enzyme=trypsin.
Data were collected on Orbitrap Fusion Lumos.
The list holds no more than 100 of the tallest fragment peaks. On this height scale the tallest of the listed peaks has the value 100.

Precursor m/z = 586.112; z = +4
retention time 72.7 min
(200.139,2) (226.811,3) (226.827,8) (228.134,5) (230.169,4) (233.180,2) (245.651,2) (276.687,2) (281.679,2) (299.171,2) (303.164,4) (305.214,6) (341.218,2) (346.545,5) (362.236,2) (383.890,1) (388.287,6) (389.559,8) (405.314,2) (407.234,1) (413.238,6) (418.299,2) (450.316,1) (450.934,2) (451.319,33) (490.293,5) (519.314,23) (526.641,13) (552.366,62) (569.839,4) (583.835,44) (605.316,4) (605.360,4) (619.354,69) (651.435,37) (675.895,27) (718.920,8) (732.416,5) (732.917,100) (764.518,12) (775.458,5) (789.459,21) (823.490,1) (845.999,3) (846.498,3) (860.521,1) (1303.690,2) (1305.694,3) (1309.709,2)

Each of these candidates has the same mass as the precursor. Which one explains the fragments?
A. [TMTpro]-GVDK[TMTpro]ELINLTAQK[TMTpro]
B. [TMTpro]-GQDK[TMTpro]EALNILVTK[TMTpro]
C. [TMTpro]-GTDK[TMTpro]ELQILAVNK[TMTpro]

Option: B; peptide: [TMTpro]-GQDK[TMTpro]EALNILVTK[TMTpro].

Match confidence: 99%
Marked peaks:
int(LN-CO)	200.139
int(LN)	228.134
y2(2+)	276.687
int(ALN)	299.171
cleaved tag	305.214
int(LNI)	341.218
b1	362.236
y1	451.319
b2	490.293
b4(2+)	519.314
y2	552.366
b5(2+)	583.835
b3	605.316
b6(2+)	619.354
y3	651.435
b7(2+)	675.895
b8(2+)	732.917
y4	764.518
b9(2+)	789.459
b10(2+)	845.999
b10(2+) 13C	846.498